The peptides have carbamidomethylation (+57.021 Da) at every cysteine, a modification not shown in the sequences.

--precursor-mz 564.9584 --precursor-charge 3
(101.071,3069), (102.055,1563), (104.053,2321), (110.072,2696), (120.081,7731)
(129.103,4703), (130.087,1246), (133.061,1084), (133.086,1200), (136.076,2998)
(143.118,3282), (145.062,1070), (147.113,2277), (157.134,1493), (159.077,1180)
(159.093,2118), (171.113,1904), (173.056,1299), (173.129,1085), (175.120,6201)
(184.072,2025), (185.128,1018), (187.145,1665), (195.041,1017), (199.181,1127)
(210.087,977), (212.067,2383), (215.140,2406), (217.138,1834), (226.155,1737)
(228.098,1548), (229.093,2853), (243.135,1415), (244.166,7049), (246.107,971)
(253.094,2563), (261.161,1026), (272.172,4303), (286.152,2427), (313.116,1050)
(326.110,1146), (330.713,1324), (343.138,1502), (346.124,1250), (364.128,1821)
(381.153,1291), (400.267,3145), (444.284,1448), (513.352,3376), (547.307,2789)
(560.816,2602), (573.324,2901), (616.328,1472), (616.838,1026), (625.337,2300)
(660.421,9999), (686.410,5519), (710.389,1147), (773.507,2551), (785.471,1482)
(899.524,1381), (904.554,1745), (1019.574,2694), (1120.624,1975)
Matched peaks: 660.42 y5, 120.08 imm F, 175.12 y1, 272.17 y2, 513.35 y4, 400.27 y3, 1019.57 y8, 560.82 y9(2+), 773.51 y6, 104.05 imm M, 625.34 y10(2+), 1120.62 y9, 904.55 y7, 102.06 imm E, 616.33 y10-18(2+), 330.71 y5(2+), 173.06 b2, 346.12 int ETD, 710.39 y12(2+), 145.06 a2, 313.12 b4-18, 246.11 a3
Call: DGTGLETDMIFLKPR, probability 99%
Modifications: none | Calculated monoisotopic mass: 1691.8553 Da | Matched intensity: 41% | Bonds covered: 12 of 14 | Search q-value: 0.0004 | Source protein: Nuclear polyadenylated RNA-binding protein 3 (NAB3, P38996) | Taxon: Saccharomyces cerevisiae

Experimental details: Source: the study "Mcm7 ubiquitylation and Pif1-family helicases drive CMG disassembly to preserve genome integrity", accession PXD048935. In terms of species, the sample is from Saccharomyces cerevisiae. The study asks which proteins partner with the F-box protein Dia2 of the SCF-Dia2 ubiquitin ligase in budding yeast, and which partners depend on the Dia2 TPR domain. Protein A-tagged Dia2 or Dia2∆TPR was immunoprecipitated from S-phase cell extracts. Controls were TAP tag alone and TAP-tagged Sld5 of the CMG helicase. Sample details: strain: W303 background; material: cell extract immunoprecipitate; time: mid S-phase; extract: IgG immunoprecipitation, gel lane cut into 40 slices. The digestion used trypsin. Instrument used: Orbitrap Exploris 480.